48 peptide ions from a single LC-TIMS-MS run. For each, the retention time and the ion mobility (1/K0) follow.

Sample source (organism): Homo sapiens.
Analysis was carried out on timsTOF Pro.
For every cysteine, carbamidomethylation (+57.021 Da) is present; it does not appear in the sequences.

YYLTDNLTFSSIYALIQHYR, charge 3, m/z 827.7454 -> 1/K0 1.060, RT 104.6 min
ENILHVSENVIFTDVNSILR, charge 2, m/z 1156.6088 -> 1/K0 1.327, RT 102.5 min
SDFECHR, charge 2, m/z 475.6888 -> 1/K0 0.792, RT 2.8 min
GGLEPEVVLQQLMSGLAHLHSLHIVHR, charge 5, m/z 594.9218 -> 1/K0 0.862, RT 102.1 min
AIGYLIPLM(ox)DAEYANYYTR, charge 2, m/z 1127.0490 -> 1/K0 1.257, RT 87.0 min
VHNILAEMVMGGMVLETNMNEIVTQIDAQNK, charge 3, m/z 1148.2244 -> 1/K0 1.117, RT 111.9 min
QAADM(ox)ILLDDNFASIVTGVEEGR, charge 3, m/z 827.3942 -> 1/K0 1.072, RT 99.8 min
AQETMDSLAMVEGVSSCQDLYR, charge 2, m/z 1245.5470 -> 1/K0 1.319, RT 75.4 min
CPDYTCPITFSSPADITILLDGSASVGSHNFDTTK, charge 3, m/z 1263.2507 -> 1/K0 1.350, RT 99.3 min
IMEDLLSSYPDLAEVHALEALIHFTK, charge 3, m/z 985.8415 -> 1/K0 1.099, RT 106.1 min
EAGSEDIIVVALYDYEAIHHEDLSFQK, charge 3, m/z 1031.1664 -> 1/K0 1.171, RT 97.0 min
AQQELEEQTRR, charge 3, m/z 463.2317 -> 1/K0 0.764, RT 16.0 min
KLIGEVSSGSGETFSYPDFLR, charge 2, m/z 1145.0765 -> 1/K0 1.279, RT 73.8 min
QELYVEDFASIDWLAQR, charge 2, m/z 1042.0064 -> 1/K0 1.207, RT 98.2 min
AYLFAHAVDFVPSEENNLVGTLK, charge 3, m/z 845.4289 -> 1/K0 1.007, RT 86.1 min
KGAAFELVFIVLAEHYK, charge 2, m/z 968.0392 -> 1/K0 1.267, RT 92.5 min
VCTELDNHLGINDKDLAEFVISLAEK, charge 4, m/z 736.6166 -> 1/K0 0.972, RT 100.1 min
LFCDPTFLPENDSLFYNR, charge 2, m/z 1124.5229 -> 1/K0 1.250, RT 89.2 min
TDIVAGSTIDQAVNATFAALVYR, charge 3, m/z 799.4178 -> 1/K0 1.056, RT 106.0 min
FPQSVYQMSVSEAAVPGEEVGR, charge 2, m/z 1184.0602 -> 1/K0 1.277, RT 70.4 min
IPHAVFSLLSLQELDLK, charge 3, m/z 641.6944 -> 1/K0 0.867, RT 93.4 min
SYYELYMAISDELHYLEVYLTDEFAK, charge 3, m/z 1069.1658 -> 1/K0 1.100, RT 114.6 min
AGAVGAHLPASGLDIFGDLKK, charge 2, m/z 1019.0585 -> 1/K0 1.254, RT 68.9 min
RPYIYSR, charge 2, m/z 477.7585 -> 1/K0 0.836, RT 18.4 min
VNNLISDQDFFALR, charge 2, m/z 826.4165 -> 1/K0 1.083, RT 81.5 min
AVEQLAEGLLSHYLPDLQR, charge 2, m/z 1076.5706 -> 1/K0 1.276, RT 96.5 min
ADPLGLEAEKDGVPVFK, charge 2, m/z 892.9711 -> 1/K0 1.197, RT 65.2 min
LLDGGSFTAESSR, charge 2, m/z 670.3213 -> 1/K0 0.958, RT 43.9 min
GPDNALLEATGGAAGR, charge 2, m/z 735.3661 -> 1/K0 0.999, RT 48.6 min
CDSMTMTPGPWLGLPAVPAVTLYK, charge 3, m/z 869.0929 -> 1/K0 1.127, RT 113.0 min
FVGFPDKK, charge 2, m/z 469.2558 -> 1/K0 0.837, RT 45.5 min
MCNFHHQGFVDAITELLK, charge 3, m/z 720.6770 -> 1/K0 0.925, RT 80.3 min
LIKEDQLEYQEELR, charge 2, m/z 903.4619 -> 1/K0 1.134, RT 47.0 min
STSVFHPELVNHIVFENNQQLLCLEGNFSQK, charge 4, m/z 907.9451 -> 1/K0 0.966, RT 87.2 min
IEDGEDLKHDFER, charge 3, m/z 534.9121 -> 1/K0 0.818, RT 36.4 min
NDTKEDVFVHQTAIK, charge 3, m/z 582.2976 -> 1/K0 0.868, RT 33.6 min
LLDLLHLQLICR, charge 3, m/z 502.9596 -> 1/K0 0.875, RT 87.9 min
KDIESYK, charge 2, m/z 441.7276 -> 1/K0 0.805, RT 9.7 min
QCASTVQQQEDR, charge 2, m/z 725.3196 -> 1/K0 0.970, RT 15.6 min
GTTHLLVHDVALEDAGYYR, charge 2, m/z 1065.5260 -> 1/K0 1.272, RT 54.1 min
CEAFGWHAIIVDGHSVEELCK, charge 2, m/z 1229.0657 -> 1/K0 1.293, RT 67.7 min
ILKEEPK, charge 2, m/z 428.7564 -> 1/K0 0.833, RT 8.4 min
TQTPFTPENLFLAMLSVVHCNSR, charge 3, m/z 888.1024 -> 1/K0 1.111, RT 109.0 min
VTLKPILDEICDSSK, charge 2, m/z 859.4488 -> 1/K0 1.119, RT 66.9 min
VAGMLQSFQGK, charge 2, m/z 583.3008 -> 1/K0 0.902, RT 45.8 min
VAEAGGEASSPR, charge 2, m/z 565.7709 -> 1/K0 0.919, RT 15.8 min
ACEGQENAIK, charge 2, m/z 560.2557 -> 1/K0 0.873, RT 14.5 min
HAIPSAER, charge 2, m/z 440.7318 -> 1/K0 0.827, RT 10.5 min